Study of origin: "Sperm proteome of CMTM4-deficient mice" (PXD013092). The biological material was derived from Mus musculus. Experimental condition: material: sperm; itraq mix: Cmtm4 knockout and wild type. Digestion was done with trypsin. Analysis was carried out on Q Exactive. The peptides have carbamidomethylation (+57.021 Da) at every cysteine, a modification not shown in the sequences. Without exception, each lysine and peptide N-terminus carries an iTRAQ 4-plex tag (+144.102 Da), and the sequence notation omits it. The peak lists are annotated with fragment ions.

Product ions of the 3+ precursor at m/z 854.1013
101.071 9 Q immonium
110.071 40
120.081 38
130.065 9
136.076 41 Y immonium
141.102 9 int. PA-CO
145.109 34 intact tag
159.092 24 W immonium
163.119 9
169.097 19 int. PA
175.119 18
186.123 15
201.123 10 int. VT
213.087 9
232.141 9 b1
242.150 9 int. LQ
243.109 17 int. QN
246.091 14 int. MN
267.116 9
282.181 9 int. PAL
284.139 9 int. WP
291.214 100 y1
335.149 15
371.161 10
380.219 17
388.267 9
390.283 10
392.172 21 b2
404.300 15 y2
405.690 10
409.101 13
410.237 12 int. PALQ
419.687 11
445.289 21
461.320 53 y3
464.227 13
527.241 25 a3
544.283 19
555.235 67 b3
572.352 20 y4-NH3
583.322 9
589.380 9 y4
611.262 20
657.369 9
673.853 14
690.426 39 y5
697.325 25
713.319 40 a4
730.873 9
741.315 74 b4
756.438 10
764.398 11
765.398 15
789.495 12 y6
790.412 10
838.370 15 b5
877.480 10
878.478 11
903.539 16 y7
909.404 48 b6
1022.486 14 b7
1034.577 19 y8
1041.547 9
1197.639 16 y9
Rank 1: SCYWPALQNVYMNVTQGLK (secure)
Chemical formula: C110[13C]6H178N28[15N]2O31S2 | Error: -1.4 ppm | Bond coverage: 16 of 18 | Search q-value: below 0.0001 | Source protein: Dynein axonemal heavy chain 17 (Dnah17, Q69Z23) | Location: 259-277 | Species: Mus musculus | Precursor neutral mass: 2559.282 Da